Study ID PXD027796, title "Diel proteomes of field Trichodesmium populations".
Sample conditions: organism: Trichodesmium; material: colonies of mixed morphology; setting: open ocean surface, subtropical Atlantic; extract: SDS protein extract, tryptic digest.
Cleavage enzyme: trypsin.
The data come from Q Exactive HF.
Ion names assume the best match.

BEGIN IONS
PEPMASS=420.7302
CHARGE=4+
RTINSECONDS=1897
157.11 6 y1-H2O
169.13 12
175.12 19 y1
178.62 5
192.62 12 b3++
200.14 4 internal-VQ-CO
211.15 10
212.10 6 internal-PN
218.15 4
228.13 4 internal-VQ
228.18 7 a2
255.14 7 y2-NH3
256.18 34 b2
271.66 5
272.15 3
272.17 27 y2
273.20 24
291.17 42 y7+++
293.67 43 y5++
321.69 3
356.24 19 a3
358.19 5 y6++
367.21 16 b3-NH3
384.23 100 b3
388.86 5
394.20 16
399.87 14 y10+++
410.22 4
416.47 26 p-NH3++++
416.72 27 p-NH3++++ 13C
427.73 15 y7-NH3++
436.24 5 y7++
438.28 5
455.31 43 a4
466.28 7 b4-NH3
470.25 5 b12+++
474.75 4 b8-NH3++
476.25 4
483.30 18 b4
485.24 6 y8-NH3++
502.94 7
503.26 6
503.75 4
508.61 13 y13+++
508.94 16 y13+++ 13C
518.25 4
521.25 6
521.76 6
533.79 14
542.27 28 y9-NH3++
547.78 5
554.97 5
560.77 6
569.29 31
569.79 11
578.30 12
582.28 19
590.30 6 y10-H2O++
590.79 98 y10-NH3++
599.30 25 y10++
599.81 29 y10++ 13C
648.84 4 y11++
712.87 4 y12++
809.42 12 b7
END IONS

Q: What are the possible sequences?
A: RVQVPNDRETGRPR (confident)

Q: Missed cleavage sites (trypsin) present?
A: Yes, 2: after R1 and R8.

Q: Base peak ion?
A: The peak at m/z 384.23 is the ion b3, which here means the first 3 residues (RVQ), charge 1+.